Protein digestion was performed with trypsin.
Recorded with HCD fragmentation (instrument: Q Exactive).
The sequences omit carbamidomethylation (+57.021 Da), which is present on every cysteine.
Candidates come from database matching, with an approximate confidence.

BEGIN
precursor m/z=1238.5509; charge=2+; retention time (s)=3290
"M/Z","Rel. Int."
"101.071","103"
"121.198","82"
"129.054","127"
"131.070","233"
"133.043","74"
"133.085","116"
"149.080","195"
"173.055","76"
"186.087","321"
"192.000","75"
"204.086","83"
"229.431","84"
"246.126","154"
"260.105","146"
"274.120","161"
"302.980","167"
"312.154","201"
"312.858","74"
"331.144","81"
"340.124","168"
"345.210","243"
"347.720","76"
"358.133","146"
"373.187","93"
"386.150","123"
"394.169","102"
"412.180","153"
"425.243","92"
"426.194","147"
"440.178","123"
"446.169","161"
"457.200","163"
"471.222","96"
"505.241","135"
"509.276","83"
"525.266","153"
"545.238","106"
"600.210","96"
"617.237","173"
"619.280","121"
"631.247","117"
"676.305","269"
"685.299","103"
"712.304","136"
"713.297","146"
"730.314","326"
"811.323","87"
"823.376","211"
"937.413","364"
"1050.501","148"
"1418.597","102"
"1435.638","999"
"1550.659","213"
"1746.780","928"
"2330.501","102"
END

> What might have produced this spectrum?
GDGQVCLPVDPCQINFGNCPTK 99%

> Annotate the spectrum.
1435.638: y12; 1746.780: y15; 937.413: y8; 730.314: b7; 186.087: internal-GQ; 676.305: y6; 345.210: y3; 1550.659: y13; 823.376: y7; 312.154: internal-PVD; 617.237: b6; 340.124: b4-H2O; 457.200: b5; 274.120: internal-CL; 246.126: internal-CL-CO; 1050.501: y9; 260.105: internal-VC; 358.133: b4; 712.304: b7-H2O; 505.241: y4; 386.150: internal-PCQ; 440.178: b5-NH3; 619.280: y5; 101.071: immonium Q; 1418.597: y12-NH3; 600.210: b6-NH3; 373.187: internal-VCL; 173.055: b2; 133.043: immonium C(cam)

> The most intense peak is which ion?
The ion observed at m/z 1435.638 is y12. It represents the last 12 residues (PCQINFGNCPTK), charge 1+.

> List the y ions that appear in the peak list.
y3, y4, y5, y6, y7, y8, y9, y12, y13 and y15.

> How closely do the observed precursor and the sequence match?
The calculated m/z equals 1238.5563; accordingly, the error equals -4.4 ppm.

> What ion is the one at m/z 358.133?
The peak at m/z 358.133 is assigned to b4, which represents the first 4 residues (GDGQ), charge 1+.